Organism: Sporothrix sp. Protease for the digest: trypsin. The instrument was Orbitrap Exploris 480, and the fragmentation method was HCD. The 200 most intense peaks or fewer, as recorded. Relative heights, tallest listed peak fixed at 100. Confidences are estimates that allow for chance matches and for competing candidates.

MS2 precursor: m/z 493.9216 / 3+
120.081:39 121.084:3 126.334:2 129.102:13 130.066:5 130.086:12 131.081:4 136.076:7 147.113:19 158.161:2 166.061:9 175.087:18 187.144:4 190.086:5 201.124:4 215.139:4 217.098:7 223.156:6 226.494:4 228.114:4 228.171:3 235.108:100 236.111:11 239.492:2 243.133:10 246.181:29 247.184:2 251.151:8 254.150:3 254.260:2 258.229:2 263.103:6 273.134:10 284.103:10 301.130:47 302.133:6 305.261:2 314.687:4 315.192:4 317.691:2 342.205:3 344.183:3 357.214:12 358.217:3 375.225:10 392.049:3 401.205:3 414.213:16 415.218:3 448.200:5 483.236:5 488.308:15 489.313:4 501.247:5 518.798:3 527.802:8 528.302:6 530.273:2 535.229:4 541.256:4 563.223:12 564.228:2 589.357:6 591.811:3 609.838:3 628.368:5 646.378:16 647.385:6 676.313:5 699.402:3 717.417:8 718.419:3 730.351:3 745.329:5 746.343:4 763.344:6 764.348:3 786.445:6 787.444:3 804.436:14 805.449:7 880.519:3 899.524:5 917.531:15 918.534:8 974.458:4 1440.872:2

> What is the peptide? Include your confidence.
  DFYHLSAGTLEVK [99%]

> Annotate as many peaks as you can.
147.113 y1 +K, 246.181 y2 +V, 375.225 y3 +E, 488.308 y4 +L, 589.357 y5 +T, 646.378 y6 +G, 717.417 y7 +A, 804.436 y8 +S, 917.531 y9 +L, 527.802 y10²⁺ +H, 263.103 b2 +DF, 563.223 b4 +YH, 676.313 b5 +L, 763.344 b6 +S, 129.102 y1-H2O, 130.086 y1-NH3, 228.171 y2-H2O, 357.214 y3-H2O, 628.368 y6-H2O, 314.687 y6-H2O²⁺, 699.402 y7-H2O, 786.445 y8-H2O, 899.524 y9-H2O, 518.798 y10-H2O²⁺, 745.329 b6-H2O, 235.108 a2, 535.229 a4, 187.144 internal TL-CO, 201.124 internal LS, 215.139 internal TL, 223.156 internal HL-CO, 243.133 internal LE, 251.151 internal HL, 273.134 internal YH-CO, 301.130 internal YH, 342.205 internal LEV, 344.183 internal TLE, 401.205 internal GTLE, 414.213 internal YHL, 448.200 internal FYH, 501.247 internal YHLS, 120.081 imm F, 136.076 imm Y, 121.084 imm F+i, 236.111 a2+i, 247.184 y2+i, 302.133 internal YH+i, 315.192 y6-H2O²⁺+i, 358.217 y3-H2O+i, 415.218 internal YHL+i, 489.313 y4+i, 528.302 y10²⁺+i, 564.228 b4+i, 647.385 y6+i, 718.419 y7+i, 764.348 b6+i, 787.444 y8-H2O+i, 918.534 y9+i

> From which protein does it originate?
Mitochondrial porin (POR1, A0ABP0C614, Sporothrix eucalyptigena), residues 20 to 32 (not unique: other genes encoding it, 1).

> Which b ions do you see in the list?
b2, b4, b5 and b6.

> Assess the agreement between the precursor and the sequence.
A theoretical m/z of 493.9208 puts the error at +1.6 ppm.